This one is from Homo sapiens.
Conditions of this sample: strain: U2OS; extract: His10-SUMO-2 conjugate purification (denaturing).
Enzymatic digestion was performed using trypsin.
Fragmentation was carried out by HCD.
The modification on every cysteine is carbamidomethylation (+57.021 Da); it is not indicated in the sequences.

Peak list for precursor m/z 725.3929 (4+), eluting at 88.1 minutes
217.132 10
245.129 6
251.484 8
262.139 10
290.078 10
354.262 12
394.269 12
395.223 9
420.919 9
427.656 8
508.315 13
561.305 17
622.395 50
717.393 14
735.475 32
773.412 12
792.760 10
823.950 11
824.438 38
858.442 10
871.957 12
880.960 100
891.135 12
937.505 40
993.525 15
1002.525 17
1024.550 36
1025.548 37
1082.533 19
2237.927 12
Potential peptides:
1) KVPPSLLCEINTNARLTCLGVWLDK at M+1 (prob. 0.90)
Mods: only the fixed ones
Calculated monoisotopic mass: 2896.5303 Da
Explained intensity: 70%
Species: Homo sapiens
Order not shown by the fragments: K1-P3, P4-L6, C8-E9, N13-L19, G20-V21, W22-L23, D24-K25
Peak annotations:
y2	262.14
internal CE	290.08
internal PPSLL	508.32
y4	561.31
b6	622.40
y6	717.39
b7	735.48
y13^2+	773.41
y14^2+	823.95
y22^3+	858.44
y15-H2O^2+	871.96
y15^2+	880.96
y16^2+	937.51
y17-NH3^2+	993.53
b9	1024.55
b18-H2O^2+	1025.55